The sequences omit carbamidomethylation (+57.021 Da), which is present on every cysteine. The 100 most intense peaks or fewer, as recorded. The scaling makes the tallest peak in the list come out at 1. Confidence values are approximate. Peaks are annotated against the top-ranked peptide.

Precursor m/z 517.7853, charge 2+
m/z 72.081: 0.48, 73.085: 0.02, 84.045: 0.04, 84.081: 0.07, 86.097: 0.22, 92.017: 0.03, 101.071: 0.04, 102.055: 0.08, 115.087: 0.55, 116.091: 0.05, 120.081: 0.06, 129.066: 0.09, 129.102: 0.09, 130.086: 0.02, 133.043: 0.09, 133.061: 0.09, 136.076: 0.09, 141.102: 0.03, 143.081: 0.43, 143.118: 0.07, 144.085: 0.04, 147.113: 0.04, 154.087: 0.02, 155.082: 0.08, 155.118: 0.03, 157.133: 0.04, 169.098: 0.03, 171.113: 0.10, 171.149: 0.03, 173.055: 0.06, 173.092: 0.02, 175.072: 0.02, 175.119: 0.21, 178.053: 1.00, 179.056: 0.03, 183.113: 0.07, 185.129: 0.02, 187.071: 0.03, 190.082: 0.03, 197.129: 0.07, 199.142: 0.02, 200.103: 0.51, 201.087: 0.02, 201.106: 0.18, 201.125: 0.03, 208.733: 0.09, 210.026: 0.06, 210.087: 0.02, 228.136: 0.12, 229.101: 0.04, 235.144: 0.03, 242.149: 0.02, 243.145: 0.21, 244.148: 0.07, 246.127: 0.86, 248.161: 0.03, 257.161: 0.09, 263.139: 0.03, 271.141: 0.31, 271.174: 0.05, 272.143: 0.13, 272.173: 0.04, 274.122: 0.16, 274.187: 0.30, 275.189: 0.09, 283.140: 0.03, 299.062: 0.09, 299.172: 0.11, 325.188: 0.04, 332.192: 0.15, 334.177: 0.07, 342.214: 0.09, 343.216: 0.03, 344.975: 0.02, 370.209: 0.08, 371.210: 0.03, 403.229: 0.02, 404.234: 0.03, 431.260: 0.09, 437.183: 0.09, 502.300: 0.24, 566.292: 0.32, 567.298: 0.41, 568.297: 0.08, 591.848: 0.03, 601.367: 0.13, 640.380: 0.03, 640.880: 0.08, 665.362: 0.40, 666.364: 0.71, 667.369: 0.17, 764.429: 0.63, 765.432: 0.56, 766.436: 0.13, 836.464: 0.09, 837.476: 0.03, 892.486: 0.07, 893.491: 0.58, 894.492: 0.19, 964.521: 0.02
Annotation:
* 72.081 = Imm-V
* 73.085 = Imm-V 13C
* 84.045 = Imm-E-18
* 102.055 = Imm-E
* 115.087 = a2
* 116.091 = a2 13C
* 136.076 = Imm-Y
* 143.081 = b2
* 144.085 = b2 13C
* 175.119 = y1
* 200.103 = b3
* 201.106 = b3 13C
* 228.136 = internal GAV
* 243.145 = a4
* 244.148 = a4 13C
* 257.161 = y2-17
* 271.141 = b4
* 272.143 = b4 13C
* 274.187 = y2
* 275.189 = y2 13C
* 299.172 = internal AGAV
* 342.214 = a5
* 343.216 = a5 13C
* 370.209 = b5
* 371.210 = b5 13C
* 403.229 = y3
* 566.292 = y4
* 665.362 = y5
* 764.429 = y6
* 765.432 = y6 13C
* 766.436 = y6 13C2
* 892.486 = y8
Interpretation: AAGAVVYEVR, near certain, 99%
Formula: C46H75N13O14; Calculated monoisotopic mass: 1033.5556 Da; Mass error: +0.4 ppm; Measured neutral mass: 1033.556 Da

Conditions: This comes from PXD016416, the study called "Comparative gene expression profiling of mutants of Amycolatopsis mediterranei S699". The material is from Amycolatopsis mediterranei S699. Sample conditions: material: cells. Enzyme: trypsin. Instrument used: Q Exactive.